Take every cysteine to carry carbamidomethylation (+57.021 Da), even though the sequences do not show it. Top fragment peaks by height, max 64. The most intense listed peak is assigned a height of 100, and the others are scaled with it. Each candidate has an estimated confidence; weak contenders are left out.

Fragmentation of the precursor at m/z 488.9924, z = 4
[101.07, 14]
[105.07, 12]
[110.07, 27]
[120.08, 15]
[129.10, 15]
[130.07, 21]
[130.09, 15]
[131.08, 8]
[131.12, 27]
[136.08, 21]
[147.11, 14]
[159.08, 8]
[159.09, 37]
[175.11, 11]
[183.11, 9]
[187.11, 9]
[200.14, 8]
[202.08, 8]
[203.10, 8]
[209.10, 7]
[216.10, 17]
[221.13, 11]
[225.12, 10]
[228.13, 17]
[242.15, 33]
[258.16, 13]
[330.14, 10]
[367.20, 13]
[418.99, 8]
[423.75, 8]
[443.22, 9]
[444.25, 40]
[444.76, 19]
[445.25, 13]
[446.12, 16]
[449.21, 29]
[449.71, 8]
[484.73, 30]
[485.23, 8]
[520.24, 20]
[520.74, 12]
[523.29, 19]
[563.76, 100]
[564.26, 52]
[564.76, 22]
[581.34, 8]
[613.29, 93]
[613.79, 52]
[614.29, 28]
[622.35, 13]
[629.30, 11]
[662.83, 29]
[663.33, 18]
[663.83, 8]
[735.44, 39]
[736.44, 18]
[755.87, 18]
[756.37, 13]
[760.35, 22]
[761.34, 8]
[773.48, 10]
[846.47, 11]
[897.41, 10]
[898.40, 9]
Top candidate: LDDVWKS[Phospho]DVWIDLLR
Match confidence: 98%
PTMs: phosphorylation on S7
Calculated mass: 1951.9445 Da
Cleavages seen: 3 of 14
Marked peaks:
159.09: immonium W
175.11: y1
443.22: b4
484.73: prec-H2O++++
520.24: b8++
581.34: y14-H3PO4+++
613.79: b10-H3PO4++ or y10-H3PO4++
629.30: y5 or b5
662.83: b10++ or y10++
755.87: y11++

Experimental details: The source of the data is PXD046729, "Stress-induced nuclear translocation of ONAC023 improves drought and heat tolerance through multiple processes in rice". Organism of origin: Oryza sativa. Conditions of this sample: strain: Zhonghua 11 (japonica); material: seedlings; extract: anti-FLAG immunoprecipitation, in-gel trypsin digest. Analysis was carried out on LTQ Orbitrap Velos. Low-resolution MS/MS; allow 0.5 m/z on fragment masses.